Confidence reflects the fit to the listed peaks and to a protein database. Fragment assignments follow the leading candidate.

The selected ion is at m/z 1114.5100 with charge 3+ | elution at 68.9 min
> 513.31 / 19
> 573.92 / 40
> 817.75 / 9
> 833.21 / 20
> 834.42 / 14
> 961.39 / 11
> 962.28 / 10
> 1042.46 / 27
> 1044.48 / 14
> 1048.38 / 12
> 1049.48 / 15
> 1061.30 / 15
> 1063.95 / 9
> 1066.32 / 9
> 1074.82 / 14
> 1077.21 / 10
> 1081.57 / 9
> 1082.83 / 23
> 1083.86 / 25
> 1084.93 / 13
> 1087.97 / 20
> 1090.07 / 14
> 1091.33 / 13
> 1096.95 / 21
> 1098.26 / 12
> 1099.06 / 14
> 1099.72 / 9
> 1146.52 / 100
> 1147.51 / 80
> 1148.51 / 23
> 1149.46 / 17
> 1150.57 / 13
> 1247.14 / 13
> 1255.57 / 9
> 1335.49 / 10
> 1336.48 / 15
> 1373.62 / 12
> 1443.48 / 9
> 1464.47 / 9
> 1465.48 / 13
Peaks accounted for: 513.31 = y2+ +HK[TMT6plex] | 1049.48 = y6+ | 1146.52 = y7+ +P | 573.92 = y7++ | 1373.62 = y9+ +NI | 817.75 = y11++ +EM | 1096.95 = y15++ | 961.39 = b6+ | 1048.38 = b7+ +S | 1335.49 = b9+ +TW | 1087.97 = y15-H2O++
Possible identities:
* [TMT6plex]-DLPYDQSTWEEDEMNIPEYEDHK[TMT6plex] (secure, 99%)
Modified residues: a TMT 6/10/11-plex tag on the N-terminus and a TMT 6/10/11-plex tag on K23 | Molecular formula: C141[13C]8H215N31[15N]2O52S | Calculated mass: 3340.5124 Da | Precursor mass error: -1.3 ppm | Cleavages seen: 9 of 22 | Precursor neutral mass: 3340.508 Da | Residues whose order the peaks leave open: D1-Q6, E10-D12, E13-M14, N15-I16, E18-D21, H22-K23

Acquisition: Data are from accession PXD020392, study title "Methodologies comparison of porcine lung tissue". The analysed material came from Sus scrofa domesticus. Experimental condition: material: lung tissue; tmt mix: control and hydrogen sulfide inhalation lung samples; fraction: fraction 4. The digesting enzyme was trypsin. Precursors were fragmented using CID; instrument: Orbitrap Fusion Lumos. Fragment m/z values are accurate only to about 0.5.